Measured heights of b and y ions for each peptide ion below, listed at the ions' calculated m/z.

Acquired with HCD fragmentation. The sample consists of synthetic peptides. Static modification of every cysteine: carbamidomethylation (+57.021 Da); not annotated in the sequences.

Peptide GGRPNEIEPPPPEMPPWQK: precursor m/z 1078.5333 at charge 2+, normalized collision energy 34
147.113 8 y1+
271.151 15 b3+
275.171 8 y2+
461.251 9 y3+
524.265 11 b10++
558.303 22 y4+
572.791 7 b11++
611.290 7 b6+
655.356 100 y5+
724.374 8 b7+
786.397 10 y6+
853.416 79 b8+
950.469 17 b9+
1047.522 20 b10+
1109.545 9 y9+
1144.575 6 b11+
1206.598 9 y10+
1303.650 9 y11+
1370.670 35 b13+
1501.710 27 b14+

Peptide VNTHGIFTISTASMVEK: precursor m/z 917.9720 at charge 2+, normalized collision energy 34
147.113 100 y1+
214.119 28 b2+
276.155 52 y2+
315.166 17 b3+
375.224 31 y3+
452.225 23 b4+
509.247 61 b5+
593.296 37 y5+
622.331 29 b6+
852.413 27 y8+
1329.680 21 b13+

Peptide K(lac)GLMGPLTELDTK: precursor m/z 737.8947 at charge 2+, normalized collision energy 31
147.113 48 y1+
248.160 14 y2+
258.145 86 b2+
363.187 15 y3+
371.229 100 b3+
385.217 4 b7++
476.271 7 y4+
487.264 1 y9++
500.263 5 b9++
559.291 7 b5+
605.314 12 y5+
637.837 6 y12++
656.344 1 b6+
706.362 19 y6+
769.428 3 b7+
819.446 3 y7+
916.499 40 y8+
973.520 52 y9+
1104.561 43 y10+
1112.602 2 b10+
1217.645 20 y11+
1227.629 1 b11+

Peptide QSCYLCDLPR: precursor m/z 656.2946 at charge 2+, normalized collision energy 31
175.119 23 y1+
216.098 17 b2+
272.172 56 y2+
330.660 2 y5++
376.129 10 b3+
385.256 58 y3+
387.202 3 y6++
500.283 33 y4+
539.192 3 b4+
548.749 5 y8++
652.276 1 b5+
660.313 100 y5+
773.397 80 y6+
812.307 1 b6+
927.333 1 b7+
936.461 46 y7+
1040.418 1 b8+
1096.491 38 y8+
1137.470 1 b9+
1183.523 16 y9+

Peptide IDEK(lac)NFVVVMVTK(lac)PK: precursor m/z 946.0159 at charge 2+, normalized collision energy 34
147.113 13 y1+
229.118 29 b2+
244.166 59 y2+
358.161 10 b3+
444.282 37 y3+
545.329 39 y4+
558.277 19 b4+
644.398 26 y5+
672.320 11 b5+
775.438 47 y6+
819.388 16 b6+
874.507 60 y7+
918.457 5 b7+
973.575 100 y8+
1017.525 7 b8+
1072.643 74 y9+
1116.594 4 b9+
1219.712 34 y10+
1333.755 45 y11+
1533.871 5 y12+

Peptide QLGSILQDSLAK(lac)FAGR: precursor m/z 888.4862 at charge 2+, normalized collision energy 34
175.119 87 y1+
232.140 30 y2+
242.150 30 b2+
299.171 17 b3+
303.178 14 y3+
386.203 20 b4+
450.246 27 y4+
650.362 20 y5+
721.399 28 y6+
921.515 55 y8+
1036.542 61 y9+
1164.601 81 y10+
1277.685 100 y11+
1390.769 17 y12+
1477.801 17 y13+
1534.822 38 y14+

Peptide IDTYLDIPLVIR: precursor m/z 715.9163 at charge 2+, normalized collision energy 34
175.119 33 y1+
229.118 43 b2+
288.203 8 y2+
330.166 26 b3+
387.271 4 y3+
493.229 15 b4+
500.355 3 y4+
597.408 96 y5+
710.492 81 y6+
721.340 4 b6+
825.519 100 y7+
938.603 77 y8+
1101.667 28 y9+
1202.714 15 y10+
1317.741 16 y11+

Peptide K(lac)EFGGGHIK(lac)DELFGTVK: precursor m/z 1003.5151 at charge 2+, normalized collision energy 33
147.113 95 y1+
246.181 55 y2+
330.166 100 b2+
347.229 33 y3+
404.250 85 y4+
477.234 42 b3+
534.256 11 b4+
549.783 9 b9++
551.319 60 y5+
591.277 7 b5+
607.296 14 b10++
648.299 8 b6+
664.403 24 y6+
671.817 41 b11++
679.869 17 y11++
728.359 16 b12++
736.891 7 y13++
765.402 23 y14++
785.358 81 b7+
793.445 24 y7+
838.936 34 y15++
898.442 66 b8+
903.457 9 y16++
908.472 43 y8+
1098.558 50 b9+
1108.589 87 y9+
1213.585 47 b10+
1221.672 37 y10+
1342.627 67 b11+
1358.731 13 y11+
1415.753 11 y12+
1455.711 50 b12+
1472.774 12 y13+
1529.796 32 y14+
1602.780 9 b13+
1659.801 16 b14+
1676.864 18 y15+